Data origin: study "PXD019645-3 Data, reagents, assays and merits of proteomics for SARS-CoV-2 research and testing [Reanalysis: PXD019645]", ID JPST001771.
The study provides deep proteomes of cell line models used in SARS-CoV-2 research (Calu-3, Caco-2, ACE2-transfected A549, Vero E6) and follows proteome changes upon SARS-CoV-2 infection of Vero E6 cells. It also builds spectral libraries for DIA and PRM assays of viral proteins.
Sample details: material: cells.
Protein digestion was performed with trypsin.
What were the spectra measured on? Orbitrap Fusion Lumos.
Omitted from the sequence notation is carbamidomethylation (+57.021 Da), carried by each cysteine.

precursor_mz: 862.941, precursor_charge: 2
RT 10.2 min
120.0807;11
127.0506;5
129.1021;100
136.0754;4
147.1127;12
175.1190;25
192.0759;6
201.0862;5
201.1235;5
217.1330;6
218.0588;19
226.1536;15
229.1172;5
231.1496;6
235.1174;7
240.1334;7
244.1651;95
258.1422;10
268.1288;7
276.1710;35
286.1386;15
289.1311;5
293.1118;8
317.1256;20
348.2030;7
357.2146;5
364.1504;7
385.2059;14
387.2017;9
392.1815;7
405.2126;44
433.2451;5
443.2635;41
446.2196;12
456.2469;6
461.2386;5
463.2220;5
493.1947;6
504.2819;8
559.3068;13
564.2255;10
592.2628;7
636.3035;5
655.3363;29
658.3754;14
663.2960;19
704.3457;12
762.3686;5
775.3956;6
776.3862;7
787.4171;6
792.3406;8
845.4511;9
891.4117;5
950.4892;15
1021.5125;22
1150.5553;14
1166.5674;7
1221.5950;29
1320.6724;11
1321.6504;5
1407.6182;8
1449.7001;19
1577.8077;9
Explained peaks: [(129.10, "y(1)-H2O"), (244.17, "y(2)"), (405.21, "b(3)"), (276.17, "b(2)"), (1221.60, "y(11)"), (1021.51, "y(9)"), (1449.70, "y(13)"), (950.49, "y(8)"), (226.15, "y(2)-H2O"), (658.38, "y(6)"), (385.21, "y(7)-H2O++"), (1150.56, "y(10)"), (559.31, "y(5)"), (446.22, "y(4)"), (147.11, "y(1)"), (120.08, "imm. F"), (1320.67, "y(12)"), (258.14, "int(KE)"), (1577.81, "y(14)"), (387.20, "b(3)-H2O"), (504.28, "b(4)"), (293.11, "int(YE)"), (364.15, "int(EAY)"), (392.18, "int(YEV)"), (1166.57, "b(10)"), (240.13, "int(KE-H2O)"), (787.42, "y(7)"), (493.19, "int(EAYE)"), (775.40, "b(7)"), (201.09, "int(AE)"), (229.12, "int(EV)"), (357.21, "int(KEV)"), (201.12, "int(LS)"), (136.08, "imm. Y")]
Putative peptide: FKEVAEAYEVLSDPK
Probability: 0.99
Elemental formula: C79H121N17O26 | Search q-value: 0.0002 | Measured neutral mass: 1723.867 Da